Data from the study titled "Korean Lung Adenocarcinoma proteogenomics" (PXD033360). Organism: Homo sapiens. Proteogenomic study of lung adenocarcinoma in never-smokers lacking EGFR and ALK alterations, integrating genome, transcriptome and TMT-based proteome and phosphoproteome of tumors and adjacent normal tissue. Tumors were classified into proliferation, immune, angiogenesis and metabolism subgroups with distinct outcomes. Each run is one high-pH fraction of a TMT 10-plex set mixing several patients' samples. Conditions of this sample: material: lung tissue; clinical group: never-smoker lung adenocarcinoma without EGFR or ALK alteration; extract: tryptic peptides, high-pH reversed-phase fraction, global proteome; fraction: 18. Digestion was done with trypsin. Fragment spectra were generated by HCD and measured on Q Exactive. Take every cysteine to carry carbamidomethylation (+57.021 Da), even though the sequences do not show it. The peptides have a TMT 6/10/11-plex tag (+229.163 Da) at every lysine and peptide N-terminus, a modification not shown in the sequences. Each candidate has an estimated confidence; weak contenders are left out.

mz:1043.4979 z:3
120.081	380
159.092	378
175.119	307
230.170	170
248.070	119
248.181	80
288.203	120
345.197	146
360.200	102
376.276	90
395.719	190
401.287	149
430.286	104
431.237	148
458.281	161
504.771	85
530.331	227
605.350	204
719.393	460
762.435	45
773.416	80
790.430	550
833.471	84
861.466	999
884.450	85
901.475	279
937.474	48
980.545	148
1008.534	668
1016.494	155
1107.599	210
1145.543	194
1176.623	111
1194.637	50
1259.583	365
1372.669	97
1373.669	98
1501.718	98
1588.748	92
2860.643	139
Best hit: DLFNAAFVSCWSELNEDQQDELIR - 0.99
Modifications: only the fixed ones
Molecular formula: C134[13C]4H207N34[15N]O46S
Bond coverage: 21 of 23
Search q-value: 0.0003
Taxon: Homo sapiens
Stretches of unproven order: C10-W11, Q19-D20
Matched peaks:
  175.119 y1 +R
  288.203 y2 +I
  401.287 y3 +L
  530.331 y4 +E
  773.416 y6 +QD
  901.475 y7 +Q
  1016.494 y8 +D
  1145.543 y9 +E
  1259.583 y10 +N
  1372.669 y11 +L
  1501.718 y12 +E
  1588.748 y13 +S
  345.197 b1 +D
  458.281 b2 +L
  605.350 b3 +F
  719.393 b4 +N
  790.430 b5 +A
  861.466 b6 +A
  1008.534 b7 +F
  1107.599 b8 +V
  1194.637 b9 +S
  884.450 y7-NH3
  1176.623 b9-H2O
  430.286 a2
  762.435 a5
  833.471 a6
  980.545 a7
  248.070 SC internal
  120.081 imm F
  159.092 imm W
  230.170 cleaved tag
  1373.669 y11 isotope